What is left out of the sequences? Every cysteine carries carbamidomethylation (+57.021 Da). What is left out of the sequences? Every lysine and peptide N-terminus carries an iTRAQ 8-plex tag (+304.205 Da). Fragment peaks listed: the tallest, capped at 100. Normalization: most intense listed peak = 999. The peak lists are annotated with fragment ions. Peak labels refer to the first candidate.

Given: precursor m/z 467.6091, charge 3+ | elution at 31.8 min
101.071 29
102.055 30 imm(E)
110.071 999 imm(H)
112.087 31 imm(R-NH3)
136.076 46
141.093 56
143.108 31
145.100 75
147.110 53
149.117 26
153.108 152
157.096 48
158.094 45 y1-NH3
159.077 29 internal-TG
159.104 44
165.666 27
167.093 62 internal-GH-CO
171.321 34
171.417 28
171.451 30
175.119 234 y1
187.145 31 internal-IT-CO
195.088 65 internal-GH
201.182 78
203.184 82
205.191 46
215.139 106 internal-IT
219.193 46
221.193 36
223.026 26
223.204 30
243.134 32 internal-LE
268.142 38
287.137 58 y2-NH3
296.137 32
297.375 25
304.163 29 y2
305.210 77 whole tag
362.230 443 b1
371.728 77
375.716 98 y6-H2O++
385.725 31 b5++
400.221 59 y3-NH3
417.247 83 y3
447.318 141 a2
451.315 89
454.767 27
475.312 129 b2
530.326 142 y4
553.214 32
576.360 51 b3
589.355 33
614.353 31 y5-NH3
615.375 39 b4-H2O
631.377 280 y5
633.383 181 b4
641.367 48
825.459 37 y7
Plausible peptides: {"GITGHTLLER": "near certain, 99%"}
Molecular formula: C54[13C]7H105N18[15N]O18 | Share of listed intensity explained: 72% | Bonds covered: 9 of 9 | Measured neutral mass: 1399.805 Da | Residues whose order the peaks leave open: none

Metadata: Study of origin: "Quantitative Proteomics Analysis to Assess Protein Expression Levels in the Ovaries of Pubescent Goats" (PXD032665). The biological material was derived from Capra hircus. Recorded for this sample: strain: Anhui white goat; material: ovary; itraq mix: prepubertal and pubertal ovaries. The protein sample was treated with trypsin for digestion. Data were collected on Q Exactive HF.